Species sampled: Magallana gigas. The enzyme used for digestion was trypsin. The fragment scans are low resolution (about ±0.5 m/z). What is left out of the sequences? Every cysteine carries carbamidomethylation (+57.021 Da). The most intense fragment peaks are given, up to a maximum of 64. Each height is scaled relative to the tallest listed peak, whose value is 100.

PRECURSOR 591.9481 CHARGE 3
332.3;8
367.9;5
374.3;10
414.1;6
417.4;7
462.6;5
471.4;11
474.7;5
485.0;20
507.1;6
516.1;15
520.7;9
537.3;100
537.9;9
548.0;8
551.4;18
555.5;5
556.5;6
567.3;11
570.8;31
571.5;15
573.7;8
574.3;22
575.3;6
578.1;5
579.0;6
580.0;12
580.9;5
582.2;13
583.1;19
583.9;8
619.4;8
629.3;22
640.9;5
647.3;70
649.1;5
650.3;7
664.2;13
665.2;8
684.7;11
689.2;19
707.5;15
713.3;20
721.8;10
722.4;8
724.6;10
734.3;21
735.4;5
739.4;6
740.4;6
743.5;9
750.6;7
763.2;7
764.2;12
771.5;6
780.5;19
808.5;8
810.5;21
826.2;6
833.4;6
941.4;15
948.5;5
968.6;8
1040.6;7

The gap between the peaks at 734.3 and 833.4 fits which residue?
The peaks are 99.1 apart, matching valine (V) with residue mass 99.1.

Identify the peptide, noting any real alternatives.
#1 TLGDNDPLDVCEIGQK [99%]

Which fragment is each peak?
y10-H2O^2 = 570.8; y5 = 574.3; y6 = 734.3; b7 = 713.3; y14^2 = 780.5; b9 = 941.4; y10^2 = 580.0; b9^2 = 471.4; b13^2 = 721.8; b10^2 = 520.7; y3 = 332.3; b10 = 1040.6; y5+i = 575.3; y7 = 833.4; y8^2 = 474.7; y8 = 948.5; y6+i = 735.4

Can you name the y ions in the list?
y3, y5, y6, y7, y8, y10 and y14.

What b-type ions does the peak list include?
b7, b9, b10 and b13.